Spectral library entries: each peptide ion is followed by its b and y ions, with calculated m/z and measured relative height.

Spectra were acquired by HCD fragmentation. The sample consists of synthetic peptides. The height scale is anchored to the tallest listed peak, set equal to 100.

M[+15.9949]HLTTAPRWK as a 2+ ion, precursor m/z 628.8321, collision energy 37
[147.11 13] [y(1)]
[285.10 75] [b(2)]
[333.19 7] [y(2)]
[398.19 28] [b(3)]
[555.31 8] [y(9) 2+]
[586.35 24] [y(4)]
[657.38 16] [y(5)]
[758.43 33] [y(6)]
[859.48 100] [y(7)]
[972.56 95] [y(8)]
[1109.62 7] [y(9)]

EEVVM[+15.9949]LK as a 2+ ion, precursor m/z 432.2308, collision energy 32
[147.11 17] [y(1)]
[253.65 3] [y(4) 2+]
[259.09 12] [b(2)]
[260.20 37] [y(2)]
[303.19 9] [y(5) 2+]
[407.23 83] [y(3)]
[506.30 100] [y(4)]
[605.37 52] [y(5)]
[734.41 4] [y(6)]

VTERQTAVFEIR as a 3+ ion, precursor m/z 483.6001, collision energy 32
[175.12 18] [y(1)]
[201.12 9] [b(2)]
[282.66 5] [y(4) 2+]
[288.20 56] [y(2)]
[307.67 2] [b(5) 2+]
[332.19 1] [y(5) 2+]
[358.19 6] [b(6) 2+]
[393.71 3] [b(7) 2+]
[417.25 22] [y(3)]
[486.27 3] [b(4)]
[560.32 11] [y(9) 2+]
[564.31 80] [y(4)]
[614.33 5] [b(5)]
[624.84 44] [y(10) 2+]
[663.38 48] [y(5)]
[675.36 100] [y(11) 2+]
[715.37 12] [b(6)]
[734.42 11] [y(6)]
[786.41 32] [b(7)]
[835.47 3] [y(7)]
[885.48 7] [b(8)]
[963.53 3] [y(8)]

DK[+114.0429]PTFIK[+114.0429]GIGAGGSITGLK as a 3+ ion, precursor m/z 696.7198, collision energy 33
[147.11 7] [y(1)]
[260.20 2] [y(2)]
[317.22 8] [y(3)]
[358.17 27] [b(2)]
[418.27 20] [y(4)]
[455.22 2] [b(3)]
[531.35 3] [y(5)]
[556.27 3] [b(4)]
[618.38 4] [y(6)]
[636.87 12] [y(13) 2+]
[675.40 6] [y(7)]
[693.41 5] [y(14) 2+]
[703.34 6] [b(5)]
[732.43 39] [y(8)]
[766.94 4] [y(15) 2+]
[803.46 19] [y(9)]
[816.43 10] [b(6)]
[860.48 100] [y(10)]
[865.99 25] [y(17) 2+]
[973.57 15] [y(11)]
[1030.59 58] [y(12)]
[1058.56 2] [b(7)]
[1115.58 4] [b(8)]
[1272.73 13] [y(13)]
[1385.81 3] [y(14)]

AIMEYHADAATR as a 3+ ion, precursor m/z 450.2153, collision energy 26
[175.12 1] [y(1)]
[185.13 11] [b(2)]
[347.20 1] [y(3)]
[371.19 17] [y(7) 2+]
[418.24 6] [y(4)]
[452.72 22] [y(8) 2+]
[517.24 12] [y(9) 2+]
[533.27 7] [y(5)]
[582.76 100] [y(10) 2+]
[604.30 18] [y(6)]
[639.30 4] [y(11) 2+]
[741.36 8] [y(7)]
[904.43 4] [y(8)]
[1033.47 1] [y(9)]

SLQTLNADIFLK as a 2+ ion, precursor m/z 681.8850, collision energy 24
[147.11 18] [y(1)]
[201.12 42] [b(2)]
[260.20 13] [y(2)]
[329.18 40] [b(3)]
[407.27 27] [y(3)]
[430.23 30] [b(4)]
[467.27 3] [y(8) 2+]
[520.35 10] [y(4)]
[543.31 16] [b(5)]
[581.83 100] [y(10) 2+]
[635.38 17] [y(5)]
[638.37 5] [y(11) 2+]
[657.36 4] [b(6)]
[706.41 21] [y(6)]
[728.39 3] [b(7)]
[820.46 75] [y(7)]
[843.42 2] [b(8)]
[933.54 34] [y(8)]
[956.50 3] [b(9)]
[1034.59 72] [y(9)]
[1103.57 2] [b(10)]
[1162.65 23] [y(10)]
[1216.66 2] [b(11)]

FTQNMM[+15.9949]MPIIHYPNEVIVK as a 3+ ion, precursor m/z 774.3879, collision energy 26
[147.11 15] [y(1)]
[246.18 22] [y(2)]
[249.12 25] [b(2)]
[359.27 8] [y(3)]
[377.18 8] [b(3)]
[458.33 6] [y(4)]
[491.22 14] [b(4)]
[549.80 28] [y(9) 2+]
[606.34 9] [y(10) 2+]
[622.27 8] [b(5)]
[662.88 3] [y(11) 2+]
[680.81 3] [b(11) 2+]
[711.41 100] [y(12) 2+]
[776.93 46] [y(13) 2+]
[798.47 60] [y(7)]
[850.45 42] [y(14) 2+]
[900.34 8] [b(7)]
[915.97 46] [y(15) 2+]
[961.54 31] [y(8)]
[972.99 75] [y(16) 2+]
[1037.02 28] [y(17) 2+]
[1038.49 3] [b(17) 2+]
[1087.54 3] [y(18) 2+]
[1088.03 11] [b(18) 2+]
[1098.59 28] [y(9)]
[1211.68 6] [y(10)]
[1421.82 14] [y(12)]

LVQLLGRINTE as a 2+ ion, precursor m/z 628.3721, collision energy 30
[213.16 100] [b(2)]
[341.22 84] [b(3)]
[401.72 2] [y(7) 2+]
[454.30 23] [b(4)]
[522.30 3] [y(9) 2+]
[567.39 5] [b(5)]
[632.34 8] [y(5)]
[689.36 90] [y(6)]
[780.51 2] [b(7)]
[802.44 72] [y(7)]
[915.53 57] [y(8)]
[1043.58 50] [y(9)]
[1142.65 4] [y(10)]

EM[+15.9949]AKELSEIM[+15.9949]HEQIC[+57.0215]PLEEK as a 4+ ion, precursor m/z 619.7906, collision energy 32
[147.11 11] [y(1)]
[276.16 14] [y(2)]
[277.09 4] [b(2)]
[308.17 13] [y(5) 2+]
[388.19 8] [y(6) 2+]
[405.20 11] [y(3)]
[467.71 1] [b(8) 2+]
[487.55 1] [b(12) 3+]
[518.28 9] [y(4)]
[524.26 2] [b(9) 2+]
[530.24 2] [b(13) 3+]
[605.26 4] [b(5)]
[615.33 100] [y(5)]
[641.81 6] [y(10) 2+]
[715.33 8] [y(11) 2+]
[718.34 2] [b(6)]
[730.82 11] [b(12) 2+]
[771.87 13] [y(12) 2+]
[775.37 22] [y(6)]
[777.35 7] [b(19) 3+]
[794.85 15] [b(13) 2+]
[805.38 2] [b(7)]
[836.39 9] [y(13) 2+]
[851.39 11] [b(14) 2+]
[879.91 9] [y(14) 2+]
[888.45 7] [y(7)]
[934.42 2] [b(8)]
[1016.51 2] [y(8)]
[1145.55 5] [y(9)]
[1282.61 2] [y(10)]